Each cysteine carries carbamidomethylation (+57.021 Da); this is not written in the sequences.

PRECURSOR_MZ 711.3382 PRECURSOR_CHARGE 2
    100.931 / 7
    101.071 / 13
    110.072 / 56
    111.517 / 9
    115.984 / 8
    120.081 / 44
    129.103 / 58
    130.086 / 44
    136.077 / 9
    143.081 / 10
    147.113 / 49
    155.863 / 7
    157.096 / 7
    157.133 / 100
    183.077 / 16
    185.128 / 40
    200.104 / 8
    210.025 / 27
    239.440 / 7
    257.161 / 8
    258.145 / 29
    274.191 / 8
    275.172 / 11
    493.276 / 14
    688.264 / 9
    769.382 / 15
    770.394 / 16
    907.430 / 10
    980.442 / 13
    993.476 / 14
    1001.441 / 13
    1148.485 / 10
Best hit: ALEDSHFEAFQK
Certainty: very strong
Mods: none | Calculated mass: 1420.6623 Da | Precursor error: -0.3 ppm | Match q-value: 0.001 | Protein's organism: Helicobacter pylori
Identified fragments: 147.113 is y1+; 275.172 is y2+; 493.276 is y4+; 769.382 is y6+; 993.476 is y8+; 185.128 is b2+; 129.103 is y1-H2O+; 130.086 is y1-NH3+; 257.161 is y2-H2O+; 258.145 is y2-NH3+; 157.133 is a2+; 101.071 is imm. Q; 110.072 is imm. H; 120.081 is imm. F

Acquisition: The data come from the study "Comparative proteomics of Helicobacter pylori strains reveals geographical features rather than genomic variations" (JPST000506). The sample: organism: Helicobacter pylori. Digestion: trypsin.